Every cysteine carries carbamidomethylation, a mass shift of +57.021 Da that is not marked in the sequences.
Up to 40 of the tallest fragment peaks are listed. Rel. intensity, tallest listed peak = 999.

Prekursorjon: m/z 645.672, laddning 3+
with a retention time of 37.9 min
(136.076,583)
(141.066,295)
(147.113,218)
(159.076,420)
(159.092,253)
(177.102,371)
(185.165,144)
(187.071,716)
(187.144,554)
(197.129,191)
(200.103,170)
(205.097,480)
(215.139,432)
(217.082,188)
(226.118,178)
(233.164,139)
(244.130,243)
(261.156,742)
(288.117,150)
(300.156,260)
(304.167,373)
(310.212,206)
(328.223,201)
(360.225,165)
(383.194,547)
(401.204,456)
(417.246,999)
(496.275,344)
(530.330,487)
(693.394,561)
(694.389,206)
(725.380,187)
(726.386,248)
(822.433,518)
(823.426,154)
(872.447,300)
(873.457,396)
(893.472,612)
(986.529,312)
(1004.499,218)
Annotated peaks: 147.11 = y1 +K | 261.16 = y2 +N | 360.23 = y3 +V | 417.25 = y4 +G | 530.33 = y5 +L | 693.39 = y6 +Y | 822.43 = y7 +E | 893.47 = y8 +A | 187.07 = b2 +GE | 300.16 = b3 +L | 401.20 = b4 +T | 244.13 = y2-NH3 | 1004.50 = y9-NH3 | 383.19 = b4-H2O | 496.28 = b5-H2O | 159.08 = a2 | 187.14 = int. LT-CO | 197.13 = int. LT-H2O | 200.10 = int. AQ | 215.14 = int. LT | 217.08 = int. TD | 288.12 = int. TDA | 310.21 = int. LTI-H2O | 328.22 = int. LTI | 136.08 = Y immonium
Possible sequences:
- GELTILTDAQAEYLGVNK: 99%
Modified residues: none
Elemental formula: C85H139N21O30
Intensity explained: 72%
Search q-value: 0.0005
Protein: Adenosylhomocysteinase (M513_01073, A0A085MXD7)
Location: 451-468
Species: Trichuris suis
Observed mass: 1933.994 Da

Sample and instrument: The sample was sourced from Trichuris suis. Digestion protease: trypsin. Mass spectrometer used: Q Exactive.